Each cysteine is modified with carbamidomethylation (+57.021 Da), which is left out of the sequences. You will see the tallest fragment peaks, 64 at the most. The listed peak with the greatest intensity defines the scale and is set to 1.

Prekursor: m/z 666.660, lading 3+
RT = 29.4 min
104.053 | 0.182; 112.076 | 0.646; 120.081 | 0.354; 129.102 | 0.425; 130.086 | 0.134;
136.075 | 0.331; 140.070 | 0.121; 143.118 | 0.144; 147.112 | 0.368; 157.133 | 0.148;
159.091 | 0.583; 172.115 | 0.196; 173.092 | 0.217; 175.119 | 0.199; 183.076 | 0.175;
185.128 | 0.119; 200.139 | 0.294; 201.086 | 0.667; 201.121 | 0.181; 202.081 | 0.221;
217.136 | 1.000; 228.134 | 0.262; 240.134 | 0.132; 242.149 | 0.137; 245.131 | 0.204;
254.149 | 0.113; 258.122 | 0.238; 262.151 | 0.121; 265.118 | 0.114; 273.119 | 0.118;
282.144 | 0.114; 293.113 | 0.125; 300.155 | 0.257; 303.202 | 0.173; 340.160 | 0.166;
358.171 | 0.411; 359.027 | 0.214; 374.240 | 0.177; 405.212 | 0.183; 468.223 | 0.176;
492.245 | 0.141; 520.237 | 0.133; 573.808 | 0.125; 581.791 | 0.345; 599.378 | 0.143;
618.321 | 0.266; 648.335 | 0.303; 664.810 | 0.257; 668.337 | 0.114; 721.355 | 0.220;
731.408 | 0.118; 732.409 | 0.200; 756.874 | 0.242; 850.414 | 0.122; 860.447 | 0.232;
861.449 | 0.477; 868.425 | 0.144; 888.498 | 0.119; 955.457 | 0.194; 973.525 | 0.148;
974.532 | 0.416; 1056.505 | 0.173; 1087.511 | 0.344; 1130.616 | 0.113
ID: EAVWAISNATSGGNHDQIK (0.99)
Mods: none
Molecular formula: C85H132N26O30
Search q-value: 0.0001
Interpreted peaks: y1-H2O at 129.102, y1-NH3 at 130.086, y1 at 147.112, immonium W at 159.091, a2 at 173.092, b2-H2O at 183.076, b2 at 201.086, int SGG at 202.081, int SNA at 273.119, b3-H2O at 282.144, b3 at 300.155, b4-H2O at 468.223, y10-NH3²⁺ at 520.237, y13²⁺ at 664.810, y14²⁺ at 721.355, y15²⁺ at 756.874, y8-H2O at 850.414, y8 at 868.425, y9 at 955.457, y10 at 1056.505

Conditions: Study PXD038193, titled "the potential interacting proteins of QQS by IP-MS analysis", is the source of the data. The sample derives from Arabidopsis thaliana. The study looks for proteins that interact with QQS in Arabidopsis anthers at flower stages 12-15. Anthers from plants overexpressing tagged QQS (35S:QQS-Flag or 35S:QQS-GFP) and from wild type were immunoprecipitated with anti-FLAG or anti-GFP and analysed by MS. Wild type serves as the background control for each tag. Experimental condition: material: anthers; time: flower stage 12-15; genotype: wild type; extract: anti-FLAG immunoprecipitation. Protein cleavage by trypsin. Acquisition details: instrument LTQ, fragmentation HCD.